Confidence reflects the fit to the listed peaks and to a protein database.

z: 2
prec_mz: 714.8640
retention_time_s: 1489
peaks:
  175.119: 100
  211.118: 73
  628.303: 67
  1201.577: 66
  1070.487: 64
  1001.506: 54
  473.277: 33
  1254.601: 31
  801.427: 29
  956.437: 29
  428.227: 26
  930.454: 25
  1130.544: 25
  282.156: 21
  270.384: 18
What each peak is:
m/z 175.119: y1
m/z 473.277: y4
m/z 801.427: y7
m/z 930.454: y8
m/z 1001.506: y9
m/z 1130.544: y10
m/z 1201.577: y11
m/z 428.227: b4
m/z 628.303: b6
m/z 956.437: b9
m/z 1070.487: b10
m/z 1254.601: b12
m/z 211.118: b2-NH3
m/z 282.156: b3-NH3
ID: ARAEAEQAENLAR
Confidence: high
Mods: none | Molecular formula: C57H97N21O22 | Intensity explained: 97% | Bonds covered: 8 of 12 | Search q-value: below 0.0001 | Neutral mass: 1427.713 Da

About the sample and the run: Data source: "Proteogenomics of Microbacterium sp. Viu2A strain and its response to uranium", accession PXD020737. The specimen is from Microbacterium sp. Recorded for this sample: strain: Viu2A. Digestion: trypsin. The experiment used Q Exactive HF as its mass spectrometer.